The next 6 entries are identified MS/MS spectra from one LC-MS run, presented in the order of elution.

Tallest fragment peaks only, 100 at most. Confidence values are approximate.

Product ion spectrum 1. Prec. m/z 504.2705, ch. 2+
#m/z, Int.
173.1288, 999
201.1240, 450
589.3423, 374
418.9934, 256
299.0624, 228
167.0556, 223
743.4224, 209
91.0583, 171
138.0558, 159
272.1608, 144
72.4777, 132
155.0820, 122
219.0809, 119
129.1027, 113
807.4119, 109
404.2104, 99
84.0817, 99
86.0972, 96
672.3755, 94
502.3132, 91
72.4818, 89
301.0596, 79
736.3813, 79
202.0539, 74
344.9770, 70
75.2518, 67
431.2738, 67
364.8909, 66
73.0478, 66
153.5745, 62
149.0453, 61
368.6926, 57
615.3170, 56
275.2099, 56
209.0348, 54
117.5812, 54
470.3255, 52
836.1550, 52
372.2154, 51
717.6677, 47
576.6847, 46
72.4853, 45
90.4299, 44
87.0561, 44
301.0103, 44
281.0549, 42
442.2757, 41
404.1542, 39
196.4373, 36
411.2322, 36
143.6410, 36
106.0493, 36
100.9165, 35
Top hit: SLAM(ox)SAARGK (secure)
Assignments: y4 = 431.2738 | y5 +A = 502.3132 | y6 +S = 589.3423 | y7 +M(ox) = 736.3813 | y7^2 = 368.6926 | y8 +A = 807.4119 | y8^2 = 404.2104 | b2 +SL = 201.1240 | b3 +A = 272.1608 | y1-H2O = 129.1027 | y7-CH4SO = 672.3755 | a2 = 173.1288 | internal-AM(ox) = 219.0809 | immonium K-NH3 = 84.0817 | immonium L/I = 86.0972

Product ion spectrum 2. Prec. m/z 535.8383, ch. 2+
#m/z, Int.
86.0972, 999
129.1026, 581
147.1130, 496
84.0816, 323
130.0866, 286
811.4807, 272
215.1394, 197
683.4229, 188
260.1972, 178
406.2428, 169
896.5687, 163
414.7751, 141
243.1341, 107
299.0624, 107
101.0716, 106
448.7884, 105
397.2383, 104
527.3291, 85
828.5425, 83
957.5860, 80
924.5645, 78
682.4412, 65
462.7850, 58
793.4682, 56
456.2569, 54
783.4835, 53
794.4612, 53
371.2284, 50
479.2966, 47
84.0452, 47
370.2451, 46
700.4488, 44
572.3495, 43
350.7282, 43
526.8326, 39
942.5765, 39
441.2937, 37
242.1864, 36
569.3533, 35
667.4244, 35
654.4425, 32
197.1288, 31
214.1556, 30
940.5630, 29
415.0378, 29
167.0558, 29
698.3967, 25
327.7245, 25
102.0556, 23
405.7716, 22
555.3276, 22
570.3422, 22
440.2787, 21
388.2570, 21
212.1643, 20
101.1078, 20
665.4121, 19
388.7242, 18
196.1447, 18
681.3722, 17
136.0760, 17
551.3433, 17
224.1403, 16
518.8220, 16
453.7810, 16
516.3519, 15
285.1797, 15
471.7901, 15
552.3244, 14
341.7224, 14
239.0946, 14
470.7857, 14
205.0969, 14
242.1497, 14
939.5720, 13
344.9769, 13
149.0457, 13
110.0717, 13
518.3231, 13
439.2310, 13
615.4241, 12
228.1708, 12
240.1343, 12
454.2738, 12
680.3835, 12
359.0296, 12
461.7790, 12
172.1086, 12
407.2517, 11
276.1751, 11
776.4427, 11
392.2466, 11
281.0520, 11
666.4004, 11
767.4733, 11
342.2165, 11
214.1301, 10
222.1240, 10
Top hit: IEGRVKQIK (secure)
Assignments: y1 +K = 147.1130 | y2 +I = 260.1972 | y3 +Q = 388.2570 | y4 +K = 516.3519 | y5 +V = 615.4241 | y7 +GR = 828.5425 | y7^2 = 414.7751 | y8 +E = 957.5860 | y8^2 = 479.2966 | b2 +IE = 243.1341 | b4 +GR = 456.2569 | b5 +V = 555.3276 | b6 +K = 683.4229 | b6^2 = 342.2165 | b7 +Q = 811.4807 | b7^2 = 406.2428 | b8 +I = 924.5645 | b8^2 = 462.7850 | y1-H2O = 129.1026 | y1-NH3 = 130.0866 | y2-H2O = 242.1864 | y3-H2O = 370.2451 | y3-NH3 = 371.2284 | y8-H2O = 939.5720 | y8-NH3 = 940.5630 | y8-NH3^2 = 470.7857 | b4-NH3 = 439.2310 | b6-H2O = 665.4121 | b6-NH3 = 666.4004 | b7-H2O = 793.4682 | b7-NH3 = 794.4612 | b7-H2O^2 = 397.2383 | b8-H2O^2 = 453.7810 | b8-NH3^2 = 454.2738 | a2 = 215.1394 | a7 = 783.4835 | a8 = 896.5687 | prec-H2O^2 = 526.8326 | prec-NH3^2 = 527.3291 | internal-GR = 214.1301 | internal-QI-CO = 214.1556 | internal-VK = 228.1708 | internal-QI = 242.1497 | internal-GRVK = 441.2937 | immonium E-H2O = 84.0452 | immonium K-NH3 = 84.0816 | immonium L/I = 86.0972 | immonium Q = 101.0716 | immonium K = 101.1078 | immonium E = 102.0556

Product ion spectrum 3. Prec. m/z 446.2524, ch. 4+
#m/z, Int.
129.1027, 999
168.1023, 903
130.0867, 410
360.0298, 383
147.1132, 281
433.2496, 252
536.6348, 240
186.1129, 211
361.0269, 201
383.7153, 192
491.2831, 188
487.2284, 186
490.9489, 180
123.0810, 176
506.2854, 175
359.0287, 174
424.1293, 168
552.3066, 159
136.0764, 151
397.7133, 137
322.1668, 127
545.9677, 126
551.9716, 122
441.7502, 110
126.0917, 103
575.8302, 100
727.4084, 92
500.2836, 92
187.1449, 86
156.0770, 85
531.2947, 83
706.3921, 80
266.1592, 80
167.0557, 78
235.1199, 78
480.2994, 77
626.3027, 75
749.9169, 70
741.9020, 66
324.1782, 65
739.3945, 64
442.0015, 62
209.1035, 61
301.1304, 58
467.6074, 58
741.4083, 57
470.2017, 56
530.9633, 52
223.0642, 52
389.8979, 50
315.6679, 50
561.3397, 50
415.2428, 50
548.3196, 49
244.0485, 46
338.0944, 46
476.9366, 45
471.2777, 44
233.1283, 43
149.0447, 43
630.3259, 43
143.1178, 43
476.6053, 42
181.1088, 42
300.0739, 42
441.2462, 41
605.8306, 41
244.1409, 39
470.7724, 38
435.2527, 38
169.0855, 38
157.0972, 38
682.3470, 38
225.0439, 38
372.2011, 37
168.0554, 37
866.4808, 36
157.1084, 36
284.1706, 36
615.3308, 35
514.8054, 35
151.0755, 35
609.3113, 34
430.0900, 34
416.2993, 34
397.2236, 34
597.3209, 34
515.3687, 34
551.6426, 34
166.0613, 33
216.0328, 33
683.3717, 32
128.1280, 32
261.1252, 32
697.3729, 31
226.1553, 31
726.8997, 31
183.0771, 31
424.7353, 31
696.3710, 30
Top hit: RSQDRILAARPYAHK (secure)
Assignments: y1 +K = 147.1132 | y2 +H = 284.1706 | y5 +PYA = 615.3308 | b2 +RS = 244.1409 | b3 +Q = 372.2011 | b4 +D = 487.2284 | b5^2 +R = 322.1668 | b7^2 +IL = 435.2527 | b8^2 +A = 470.7724 | b9^2 +A = 506.2854 | b10^3 +R = 389.8979 | b12^3 +PY = 476.6053 | b13^2 +A = 749.9169 | b13^3 = 500.2836 | b14^3 +H = 545.9677 | y1-H2O = 129.1027 | y1-NH3 = 130.0867 | b4-NH3 = 470.2017 | b5-NH3 = 626.3027 | b6-NH3 = 739.3945 | b10-NH3^2 = 575.8302 | b13-NH3^2 = 741.4083 | prec-H2O^4 = 441.7502 | prec-NH3^4 = 442.0015 | immonium Y = 136.0764 | b8^2 iso1 = 471.2777 | b12^3 iso1 = 476.9366

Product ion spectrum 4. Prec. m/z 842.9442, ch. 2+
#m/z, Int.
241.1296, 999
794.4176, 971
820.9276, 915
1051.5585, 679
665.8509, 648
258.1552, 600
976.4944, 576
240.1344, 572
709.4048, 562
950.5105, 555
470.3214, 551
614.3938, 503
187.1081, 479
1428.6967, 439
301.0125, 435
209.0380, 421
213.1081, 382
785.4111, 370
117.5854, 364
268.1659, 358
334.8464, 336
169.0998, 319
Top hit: TRQTFTGPSPTRPAAP (probable)
Assignments: y2 +AP = 187.1081 | y7 = 709.4048 | y10 +GPS = 950.5105 | y11 +T = 1051.5585 | b2 +TR = 258.1552 | b9 = 976.4944 | b12^2 +PTR = 665.8509 | b15^2 +PAA = 785.4111 | y2-H2O = 169.0998 | y3-H2O = 240.1344 | b2-NH3 = 241.1296

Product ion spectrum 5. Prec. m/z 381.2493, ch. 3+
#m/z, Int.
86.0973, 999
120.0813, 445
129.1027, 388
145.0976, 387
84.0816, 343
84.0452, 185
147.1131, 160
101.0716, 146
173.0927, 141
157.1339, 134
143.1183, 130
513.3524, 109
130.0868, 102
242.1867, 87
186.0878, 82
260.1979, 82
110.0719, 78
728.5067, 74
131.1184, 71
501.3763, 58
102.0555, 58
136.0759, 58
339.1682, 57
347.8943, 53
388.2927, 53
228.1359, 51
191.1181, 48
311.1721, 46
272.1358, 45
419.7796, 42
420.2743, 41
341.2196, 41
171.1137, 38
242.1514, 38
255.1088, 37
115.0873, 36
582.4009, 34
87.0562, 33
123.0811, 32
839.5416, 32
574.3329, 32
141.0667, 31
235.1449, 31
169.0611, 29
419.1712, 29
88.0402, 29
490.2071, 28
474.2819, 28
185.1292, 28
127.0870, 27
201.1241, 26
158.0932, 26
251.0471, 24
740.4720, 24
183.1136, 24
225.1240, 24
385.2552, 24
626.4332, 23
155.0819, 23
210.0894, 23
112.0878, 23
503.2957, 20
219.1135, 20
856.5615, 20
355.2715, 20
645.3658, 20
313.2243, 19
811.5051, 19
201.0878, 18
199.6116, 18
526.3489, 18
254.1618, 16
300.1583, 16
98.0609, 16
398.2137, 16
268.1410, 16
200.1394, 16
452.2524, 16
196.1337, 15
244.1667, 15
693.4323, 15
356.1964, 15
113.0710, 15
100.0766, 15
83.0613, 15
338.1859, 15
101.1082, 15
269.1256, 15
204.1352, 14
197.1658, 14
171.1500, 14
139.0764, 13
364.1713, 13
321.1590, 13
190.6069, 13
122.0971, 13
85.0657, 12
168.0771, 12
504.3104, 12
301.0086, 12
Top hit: TAIQGGILKIK (secure)
Assignments: y1 +K = 147.1131 | y2 +I = 260.1979 | y3 +K = 388.2927 | y4 +L = 501.3763 | y7 +GGI = 728.5067 | y8 +Q = 856.5615 | b2 +TA = 173.0927 | y1-H2O = 129.1027 | y1-NH3 = 130.0868 | y2-H2O = 242.1867 | y8-NH3 = 839.5416 | y8-NH3^2 = 420.2743 | b2-H2O = 155.0819 | a2 = 145.0976 | internal-GGI = 228.1359 | internal-GGIL = 341.2196 | internal-ILK = 355.2715 | internal-IQGG = 356.1964 | immonium Q-NH3 = 84.0452 | immonium K-NH3 = 84.0816 | immonium L/I = 86.0973 | immonium Q = 101.0716 | immonium K = 101.1082

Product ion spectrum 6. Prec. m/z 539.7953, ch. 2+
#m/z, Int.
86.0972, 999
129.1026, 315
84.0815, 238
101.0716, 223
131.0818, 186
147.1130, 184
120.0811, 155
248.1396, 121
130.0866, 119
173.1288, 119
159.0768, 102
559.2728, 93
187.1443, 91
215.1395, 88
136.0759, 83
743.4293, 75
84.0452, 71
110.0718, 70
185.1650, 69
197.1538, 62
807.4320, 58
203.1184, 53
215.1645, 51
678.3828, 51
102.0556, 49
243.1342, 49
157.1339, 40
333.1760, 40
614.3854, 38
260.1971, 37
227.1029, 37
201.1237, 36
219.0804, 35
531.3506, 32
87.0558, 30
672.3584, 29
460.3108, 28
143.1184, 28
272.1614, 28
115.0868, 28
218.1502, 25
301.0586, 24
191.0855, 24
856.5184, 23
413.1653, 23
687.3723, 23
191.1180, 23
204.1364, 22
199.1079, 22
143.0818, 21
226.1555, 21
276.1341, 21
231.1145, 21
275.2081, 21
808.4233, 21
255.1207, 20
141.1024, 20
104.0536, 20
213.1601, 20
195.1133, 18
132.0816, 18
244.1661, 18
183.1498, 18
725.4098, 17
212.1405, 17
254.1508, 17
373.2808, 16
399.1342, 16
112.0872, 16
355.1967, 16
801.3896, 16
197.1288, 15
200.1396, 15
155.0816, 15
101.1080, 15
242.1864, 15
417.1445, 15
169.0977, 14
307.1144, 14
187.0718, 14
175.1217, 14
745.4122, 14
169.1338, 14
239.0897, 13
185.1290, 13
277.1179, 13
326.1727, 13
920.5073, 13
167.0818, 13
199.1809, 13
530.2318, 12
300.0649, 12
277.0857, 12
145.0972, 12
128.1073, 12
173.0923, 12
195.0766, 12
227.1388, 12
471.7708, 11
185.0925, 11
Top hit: SAIEM(ox)ASLLK (secure)
Assignments: y1 +K = 147.1130 | y2 +L = 260.1971 | y3 +L = 373.2808 | y4 +S = 460.3108 | y5 +A = 531.3506 | y6 +M(ox) = 678.3828 | y7 +E = 807.4320 | y8 +I = 920.5073 | b2 +SA = 159.0768 | b3 +I = 272.1614 | y1-H2O = 129.1026 | y1-NH3 = 130.0866 | y2-H2O = 242.1864 | y6-CH4SO = 614.3854 | y7-CH4SO = 743.4293 | y8-CH4SO = 856.5184 | b3-H2O = 254.1508 | b5-H2O = 530.2318 | b8-H2O = 801.3896 | a2 = 131.0818 | a3 = 244.1661 | immonium E-H2O = 84.0452 | immonium K-NH3 = 84.0815 | immonium L/I = 86.0972 | immonium K = 101.1080 | immonium E = 102.0556 | immonium M = 104.0536

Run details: Source organism: Nitrospira moscoviensis. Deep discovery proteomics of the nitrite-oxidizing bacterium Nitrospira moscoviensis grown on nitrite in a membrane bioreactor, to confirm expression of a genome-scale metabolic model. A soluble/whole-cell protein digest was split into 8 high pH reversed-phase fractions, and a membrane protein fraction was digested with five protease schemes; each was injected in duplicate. Sample details: strain: M-1; genome: NZ_CP011801.1; material: cells; medium: NOB mineral salts medium with nitrite; setting: membrane bioreactor, steady state; extract: membrane protein fraction (DDM solubilised). The proteins had been digested by trypsin. Acquisition was done on Q Exactive.